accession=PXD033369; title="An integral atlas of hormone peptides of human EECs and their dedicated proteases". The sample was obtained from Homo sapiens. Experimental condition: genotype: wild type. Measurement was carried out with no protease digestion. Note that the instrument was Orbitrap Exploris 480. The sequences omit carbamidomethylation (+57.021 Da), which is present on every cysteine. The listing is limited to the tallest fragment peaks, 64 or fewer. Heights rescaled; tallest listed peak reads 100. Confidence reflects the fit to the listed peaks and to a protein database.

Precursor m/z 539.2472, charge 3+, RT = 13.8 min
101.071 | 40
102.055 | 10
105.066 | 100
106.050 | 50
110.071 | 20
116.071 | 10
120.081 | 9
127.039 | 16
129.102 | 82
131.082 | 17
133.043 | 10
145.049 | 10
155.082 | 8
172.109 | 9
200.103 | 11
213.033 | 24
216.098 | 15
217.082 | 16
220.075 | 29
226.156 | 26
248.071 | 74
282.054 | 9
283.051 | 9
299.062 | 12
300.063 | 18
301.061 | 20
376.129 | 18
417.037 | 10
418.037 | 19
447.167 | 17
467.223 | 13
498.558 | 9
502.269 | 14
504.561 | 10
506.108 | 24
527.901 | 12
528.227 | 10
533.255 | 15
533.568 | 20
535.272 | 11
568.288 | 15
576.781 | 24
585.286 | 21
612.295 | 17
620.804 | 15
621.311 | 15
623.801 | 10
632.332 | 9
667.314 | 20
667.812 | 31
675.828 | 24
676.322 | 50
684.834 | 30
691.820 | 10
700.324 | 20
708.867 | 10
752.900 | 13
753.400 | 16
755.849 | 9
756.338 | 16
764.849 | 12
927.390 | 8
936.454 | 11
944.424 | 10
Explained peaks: immonium Q = 101.07, y1 = 106.05, immonium F = 120.08, immonium C(cam) = 133.04, internal QA-28 = 172.11, internal QA = 200.10, y2-18 = 216.10, y2-17 = 217.08, a2 = 220.08, internal PK = 226.16, b2 = 248.07, b3 = 376.13, b4 = 447.17, prec-17^3 = 533.57, b10^2 = 568.29, y10^2 = 585.29, y11-17^2 = 612.30, y11^2 = 620.80, y11^2 13C = 621.31, y12-18^2 = 675.83, y12-17^2 = 676.32, y12^2 = 684.83, b12^2 = 691.82, b13^2 = 755.85, b7-17 = 756.34, y13^2 = 764.85, y8-17 = 927.39, y8 = 944.42
Candidates:
* SCQAPKTFKSCSQS [99%]
PTMs: only the fixed ones | Molecular formula: C65H106N20O24S2 | Calculated mass: 1614.7130 Da | Mass error: +4.2 ppm | Explained intensity: 47% | Precursor neutral mass: 1614.720 Da | Order not shown by the fragments: P5-K6, T7-S10, C11-S12